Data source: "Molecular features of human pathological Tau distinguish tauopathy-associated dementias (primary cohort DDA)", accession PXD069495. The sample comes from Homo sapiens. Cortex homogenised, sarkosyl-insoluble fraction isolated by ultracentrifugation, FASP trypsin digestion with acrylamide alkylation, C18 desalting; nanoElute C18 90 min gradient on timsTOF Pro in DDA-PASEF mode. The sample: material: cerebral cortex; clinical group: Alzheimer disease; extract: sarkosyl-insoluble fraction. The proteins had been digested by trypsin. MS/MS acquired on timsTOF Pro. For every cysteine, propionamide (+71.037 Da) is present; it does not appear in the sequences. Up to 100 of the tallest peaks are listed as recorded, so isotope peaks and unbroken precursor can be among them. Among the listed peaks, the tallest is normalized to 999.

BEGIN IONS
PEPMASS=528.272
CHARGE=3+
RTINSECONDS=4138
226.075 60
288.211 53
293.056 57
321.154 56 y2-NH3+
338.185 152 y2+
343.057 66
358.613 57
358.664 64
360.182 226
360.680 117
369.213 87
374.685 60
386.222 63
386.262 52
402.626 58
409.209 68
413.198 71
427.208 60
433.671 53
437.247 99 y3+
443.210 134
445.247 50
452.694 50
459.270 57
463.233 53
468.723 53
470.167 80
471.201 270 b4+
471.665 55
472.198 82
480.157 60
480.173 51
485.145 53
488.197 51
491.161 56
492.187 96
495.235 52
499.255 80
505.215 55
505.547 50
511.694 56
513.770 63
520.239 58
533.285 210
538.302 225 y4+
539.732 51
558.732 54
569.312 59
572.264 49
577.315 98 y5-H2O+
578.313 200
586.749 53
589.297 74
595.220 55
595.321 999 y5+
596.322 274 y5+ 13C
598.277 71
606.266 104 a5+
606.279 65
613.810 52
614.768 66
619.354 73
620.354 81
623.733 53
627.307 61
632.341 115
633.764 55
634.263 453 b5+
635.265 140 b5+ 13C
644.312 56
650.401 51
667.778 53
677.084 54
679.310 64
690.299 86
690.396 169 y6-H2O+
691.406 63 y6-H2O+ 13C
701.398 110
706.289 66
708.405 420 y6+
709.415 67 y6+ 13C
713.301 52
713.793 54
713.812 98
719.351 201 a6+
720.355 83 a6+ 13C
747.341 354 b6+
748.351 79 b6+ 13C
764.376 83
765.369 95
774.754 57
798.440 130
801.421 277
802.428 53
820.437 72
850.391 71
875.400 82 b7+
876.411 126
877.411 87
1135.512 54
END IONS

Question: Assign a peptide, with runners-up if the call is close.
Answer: DAFHYIQLGTVYR, 99%

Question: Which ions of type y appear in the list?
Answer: y2, y3, y4, y5 and y6.